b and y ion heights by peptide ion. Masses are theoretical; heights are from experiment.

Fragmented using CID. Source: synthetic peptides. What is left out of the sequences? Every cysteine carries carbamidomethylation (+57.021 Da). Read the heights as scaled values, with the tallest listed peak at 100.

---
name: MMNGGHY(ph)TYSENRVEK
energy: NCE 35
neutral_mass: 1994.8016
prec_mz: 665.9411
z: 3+
mass: [263.088,276.155,314.620,323.188,375.224,377.131,387.709,431.225,486.659,512.757,531.325,563.280,568.190,611.706,628.233,645.368,676.228,684.795,733.249,753.325,774.410,781.835,810.346,811.300,860.834,861.442,867.368,871.263,925.355,932.888,972.310,1024.506,1125.553,1135.374,1351.448]
int: [5,2,2,4,1,2,2,3,2,2,2,2,2,5,7,12,2,3,1,9,5,15,40,5,5,7,100,2,27,30,2,1,2,2,1]
assignment: ["b2+","y2+","b6++","y5++","y3+","b3+","y6++","y7++","b8++","y8++","y4+","y9++","b9++","b10++","b6+","y5+","b11++","y10++","b12++","y11++","y6+","y12++","y13++","b13++","b14++","y7+","y14++","b7+","b15++","y15++","b8+","y8+","y9+","b9+","b11+"]

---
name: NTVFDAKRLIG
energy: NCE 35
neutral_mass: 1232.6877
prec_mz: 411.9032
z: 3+
mass: [189.123,216.098,315.166,329.224,386.737,458.309,460.272,509.806,523.293,560.330,577.262]
int: [1,9,3,100,11,2,22,52,2,26,3]
assignment: ["y2+","b2+","b3+","y6++","y7++","y4+","y8++","y9++","b9++","y10++","b5+"]

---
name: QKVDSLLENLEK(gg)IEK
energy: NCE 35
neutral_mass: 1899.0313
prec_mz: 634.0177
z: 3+
mass: [276.155,316.192,356.229,389.239,392.732,437.256,457.253,471.256,494.277,514.275,558.288,558.798,570.817,615.340,631.377,671.372,715.398,756.407,760.420,772.912,784.456,812.949,822.446,873.504,877.470,886.494,913.499,987.547,1116.589]
int: [2,1,4,5,1,2,1,2,6,2,3,17,5,100,1,3,4,2,13,6,2,5,7,3,6,2,1,3,1]
assignment: ["y2+","y4++","b3+","y3+","b7++","y6++","b8++","b4+","y7++","b9++","b5+","y8++","b10++","y9++","y4+","b6+","y11++","b12++","y5+","y12++","b7+","b13++","y13++","y6+","b14++","y14++","b8+","y7+","y8+"]

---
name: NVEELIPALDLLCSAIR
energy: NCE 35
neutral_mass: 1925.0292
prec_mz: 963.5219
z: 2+
mass: [446.272,472.204,585.288,606.303,614.840,698.372,719.387,832.471,856.966,866.462,947.498,979.546,1060.582,1131.619,1207.657,1228.672,1320.741,1341.756,1567.804]
int: [2,3,13,4,1,30,3,5,2,2,7,2,2,1,2,100,2,8,1]
assignment: ["y4+","b4+","b5+","y5+","y11++","b6+","y6+","y7+","y15++","b8+","y8+","b9+","y9+","y10+","b11+","y11+","b12+","y12+","b14+"]

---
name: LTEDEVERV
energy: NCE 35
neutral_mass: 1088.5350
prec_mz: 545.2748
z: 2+
mass: [215.139,251.653,274.187,316.174,344.182,403.230,438.209,459.209,486.735,488.733,502.298,588.251,631.341,687.320,746.368,816.362,875.411,972.463,976.458]
int: [22,4,12,3,7,27,16,22,100,39,33,12,15,11,35,9,85,7,12]
assignment: ["b2+","y4++","y2+","y5++","b3+","y3+","y7++","b4+","b8++","y8++","y4+","b5+","y5+","b6+","y6+","b7+","y7+","b8+","y8+"]

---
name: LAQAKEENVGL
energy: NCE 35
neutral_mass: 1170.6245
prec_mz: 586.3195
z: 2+
mass: [185.128,189.123,288.192,313.187,384.224,385.706,402.235,430.230,442.727,492.261,494.259,512.319,520.772,529.777,531.277,641.362,660.320,770.404,788.415,859.452,884.447,983.516,987.511,1040.537,1058.548]
int: [4,18,12,15,20,5,18,1,22,100,73,50,45,16,5,11,10,34,20,32,42,50,12,6,3]
assignment: ["b2+","y2+","y3+","b3+","b4+","b7++","y4+","y8++","b8++","b9++","y9++","b5+","b10++","y10++","y5+","b6+","y6+","b7+","y7+","y8+","b8+","b9+","y9+","b10+","y10+"]

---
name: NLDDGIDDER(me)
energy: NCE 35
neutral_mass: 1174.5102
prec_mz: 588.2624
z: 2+
mass: [189.135,228.134,318.177,331.161,343.161,359.672,417.185,433.204,458.188,474.699,515.210,531.241,548.231,628.294,661.315,718.337,743.321,833.364,858.348,948.391,987.390,1061.475]
int: [20,23,16,4,12,28,10,11,22,10,14,27,56,22,14,29,12,37,14,100,16,2]
assignment: ["y1+","b2+","y2+","y5++","b3+","y6++","y7++","y3+","b4+","y8++","b5+","y9++","y4+","b6+","y5+","y6+","b7+","y7+","b8+","y8+","b9+","y9+"]

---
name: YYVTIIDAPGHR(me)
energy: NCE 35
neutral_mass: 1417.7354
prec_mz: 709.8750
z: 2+
mass: [326.194,327.134,333.670,383.215,390.212,426.202,446.754,480.268,497.277,527.250,546.812,551.305,628.343,640.334,666.332,753.418,779.416,868.445,892.500,939.482,993.548,1092.616,1093.556,1230.615]
int: [3,17,1,2,3,9,3,55,20,12,2,50,10,18,74,6,100,13,23,10,31,7,5,5]
assignment: ["y2+","b2+","y6++","y3+","y7++","b3+","y8++","y4+","y9++","b4+","y10++","y5+","y11++","b5+","y6+","b6+","y7+","b7+","y8+","b8+","y9+","y10+","b10+","b11+"]

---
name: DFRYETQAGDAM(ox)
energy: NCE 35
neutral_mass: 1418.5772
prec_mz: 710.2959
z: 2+
mass: [237.090,263.103,352.117,409.139,419.204,470.712,480.176,506.230,534.741,579.248,582.267,592.254,608.234,627.773,652.782,812.357,838.325,940.416,1001.388,1011.453,1068.474,1157.489,1183.501,1254.539]
int: [17,4,10,37,29,2,74,2,1,9,15,10,26,34,3,35,7,100,21,90,23,4,44,71]
assignment: ["y2+","b2+","y3+","y4+","b3+","b7++","y5+","b8++","b9++","y10++","b4+","b10++","y6+","b11++","y11++","b6+","y8+","b7+","y9+","b8+","b9+","y10+","b10+","b11+"]

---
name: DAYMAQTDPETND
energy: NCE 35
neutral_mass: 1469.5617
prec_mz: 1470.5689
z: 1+
mass: [481.175,552.212,575.231,680.271,690.258,781.319,791.305,896.345,919.364,990.401,993.398,1121.442,1122.441,1223.489,1284.505,1337.531,1355.542]
int: [3,12,100,19,25,29,29,66,31,37,4,26,42,56,29,62,5]
assignment: ["b4+","b5+","y5+","b6+","y6+","b7+","y7+","b8+","y8+","y9+","b9+","y10+","b10+","b11+","y11+","b12+","y12+"]

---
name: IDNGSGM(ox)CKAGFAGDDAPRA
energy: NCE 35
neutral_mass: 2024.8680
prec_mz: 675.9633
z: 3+
mass: [229.118,246.156,322.654,343.209,386.683,400.183,414.246,460.217,487.215,488.728,490.202,524.246,525.721,529.273,544.236,554.232,588.294,627.766,644.300,663.284,668.309,691.272,701.321,741.827,749.308,770.338,772.358,806.822,813.854,842.341,851.302,890.867,899.386,919.427,956.899,968.917,976.448,979.397,1047.485,1050.434,1107.456,1254.524]
int: [4,1,1,15,6,2,24,6,4,4,3,6,9,23,5,2,17,32,37,45,6,6,100,17,22,39,52,27,13,51,7,11,61,26,13,6,13,5,5,3,4,3]
assignment: ["b2+","y2+","y6++","y3+","y8++","b4+","y4+","y9++","b5+","y10++","b9++","y11++","b10++","y5+","b6+","b11++","y12++","b12++","y6+","b13++","y13++","b7+","y7+","y14++","b15++","y15++","y8+","b16++","y16++","b17++","b8+","b18++","y18++","y9+","y19++","b19++","y10+","b9+","y11+","b10+","b11+","b12+"]

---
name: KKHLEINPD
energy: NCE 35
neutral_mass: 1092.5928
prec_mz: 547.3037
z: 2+
mass: [231.098,257.197,345.140,375.237,394.256,432.259,458.225,480.785,483.256,507.340,587.267,636.383,700.351,749.467,837.410,863.510,965.505]
int: [90,15,19,1,4,15,6,33,1,18,5,11,5,37,28,100,6]
assignment: ["y2+","b2+","y3+","b6++","b3+","b7++","y4+","b8++","y8++","b4+","y5+","b5+","y6+","b6+","y7+","b7+","y8+"]

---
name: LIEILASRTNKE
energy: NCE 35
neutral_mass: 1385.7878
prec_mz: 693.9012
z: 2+
mass: [227.175,276.155,356.218,390.198,403.212,459.754,469.302,491.246,516.296,580.817,582.386,620.375,637.359,647.347,653.423,734.379,805.416,896.556,918.500,997.604,1031.584,1111.647,1160.627]
int: [16,5,42,8,16,8,32,5,13,63,11,11,16,16,8,53,100,18,92,13,26,18,29]
assignment: ["b2+","y2+","b3+","y3+","y7++","y8++","b4+","y4+","y9++","y10++","b5+","b11++","y11++","y5+","b6+","y6+","y7+","b8+","y8+","b9+","y9+","b10+","y10+"]